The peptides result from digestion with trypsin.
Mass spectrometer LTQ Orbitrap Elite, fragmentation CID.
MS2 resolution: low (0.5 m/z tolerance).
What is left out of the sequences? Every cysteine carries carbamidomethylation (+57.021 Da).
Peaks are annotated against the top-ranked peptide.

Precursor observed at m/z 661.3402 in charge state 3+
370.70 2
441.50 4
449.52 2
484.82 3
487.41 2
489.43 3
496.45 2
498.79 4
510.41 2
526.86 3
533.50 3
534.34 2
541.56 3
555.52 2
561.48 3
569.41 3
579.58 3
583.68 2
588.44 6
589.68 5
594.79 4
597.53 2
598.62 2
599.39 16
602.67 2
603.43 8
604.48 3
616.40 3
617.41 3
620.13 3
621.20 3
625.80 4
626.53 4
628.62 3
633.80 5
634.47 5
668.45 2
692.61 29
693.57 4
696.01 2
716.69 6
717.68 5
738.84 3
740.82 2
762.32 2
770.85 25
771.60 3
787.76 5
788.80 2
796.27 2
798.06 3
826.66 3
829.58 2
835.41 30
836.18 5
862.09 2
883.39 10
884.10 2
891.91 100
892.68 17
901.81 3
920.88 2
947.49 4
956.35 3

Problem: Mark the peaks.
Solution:
891.91 → y(15)(2+)
835.41 → y(14)(2+)
692.61 → y(12)(2+)
770.85 → y(13)(2+)
599.39 → b(5)
603.43 → y(5)
716.69 → y(6)
604.48 → y(5) M+1
489.43 → y(4)

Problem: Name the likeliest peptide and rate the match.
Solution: AELERPPCQNAINTLQK 99%

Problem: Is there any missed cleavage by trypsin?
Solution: Count: 0.

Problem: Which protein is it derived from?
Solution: histone deacetylase (HDAC4, M9PHQ2), residues 1186 to 1202; number of other genes with the same peptide: 2.

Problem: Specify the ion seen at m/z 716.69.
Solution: That peak, m/z 716.69, is y(6): the last 6 residues (INTLQK), charge 1+.